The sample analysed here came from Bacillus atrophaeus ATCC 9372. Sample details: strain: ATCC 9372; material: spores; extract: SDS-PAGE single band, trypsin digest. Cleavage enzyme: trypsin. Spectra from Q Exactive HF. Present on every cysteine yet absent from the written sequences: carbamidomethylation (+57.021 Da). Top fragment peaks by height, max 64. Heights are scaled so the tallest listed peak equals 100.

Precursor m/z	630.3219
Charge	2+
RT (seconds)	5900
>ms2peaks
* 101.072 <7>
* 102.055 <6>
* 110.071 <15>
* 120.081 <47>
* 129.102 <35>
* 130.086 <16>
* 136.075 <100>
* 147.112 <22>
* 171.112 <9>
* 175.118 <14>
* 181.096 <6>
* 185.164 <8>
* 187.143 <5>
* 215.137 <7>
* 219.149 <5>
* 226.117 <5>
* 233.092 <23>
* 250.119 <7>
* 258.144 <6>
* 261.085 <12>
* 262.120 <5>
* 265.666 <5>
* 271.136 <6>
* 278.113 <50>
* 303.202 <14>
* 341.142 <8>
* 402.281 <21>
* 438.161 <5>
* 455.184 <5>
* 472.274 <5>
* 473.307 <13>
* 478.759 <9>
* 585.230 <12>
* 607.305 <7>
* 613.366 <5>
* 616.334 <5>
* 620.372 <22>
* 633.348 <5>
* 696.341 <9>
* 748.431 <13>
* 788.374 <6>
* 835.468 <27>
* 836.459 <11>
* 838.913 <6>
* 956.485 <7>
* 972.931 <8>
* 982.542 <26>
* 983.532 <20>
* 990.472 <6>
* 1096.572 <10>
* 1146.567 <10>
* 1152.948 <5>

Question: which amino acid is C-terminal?
K, that is, lysine.

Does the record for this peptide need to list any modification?
No reportable modification.

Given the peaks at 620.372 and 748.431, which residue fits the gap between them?
Measured gap 128.059 versus residue mass 128.059: a match to glutamine (Q).

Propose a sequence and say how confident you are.
YNFSQFGLGVK [0.99]

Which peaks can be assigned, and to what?
147.112 is y1, 303.202 is y3, 473.307 is y5, 620.372 is y6, 748.431 is y7, 835.468 is y8, 982.542 is y9, 1096.572 is y10, 278.113 is b2, 129.102 is y1-H2O, 130.086 is y1-NH3, 261.085 is b2-NH3, 250.119 is a2, 171.112 is int GL, 262.120 is int NF, 101.072 is imm. Q, 120.081 is imm. F, 136.075 is imm. Y

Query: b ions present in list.
b2.